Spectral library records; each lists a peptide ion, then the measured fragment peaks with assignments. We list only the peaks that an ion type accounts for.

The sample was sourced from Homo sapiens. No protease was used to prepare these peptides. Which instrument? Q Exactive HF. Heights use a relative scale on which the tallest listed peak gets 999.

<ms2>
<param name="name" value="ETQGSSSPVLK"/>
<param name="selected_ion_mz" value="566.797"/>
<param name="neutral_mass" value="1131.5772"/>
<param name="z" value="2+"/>
<mz>129.103 84.081 774.436 101.071 84.045 456.318 630.383 86.097 717.413 147.113 260.197 543.351 213.087 130.087 341.145 102.055 885.466 902.493 398.168 203.103 442.749 485.199 231.098</mz>
<rel>999 992 580 322 289 220 190 172 169 160 115 102 96 83 82 69 64 51 47 43 41 36 29</rel>
<assignment>"y1-H2O" "immonium K-NH3" "y8" "immonium Q" "immonium E-H2O" "y4" "y6" "immonium L/I" "y7" "y1" "y2" "y5" "b2-H2O" "y1-NH3" "b3-H2O" "a1" "y9-NH3" "y9" "b4-H2O" "a2" "y9-H2O++" "b5-H2O" "b2"</assignment>
</ms2>
ID confidence: 99%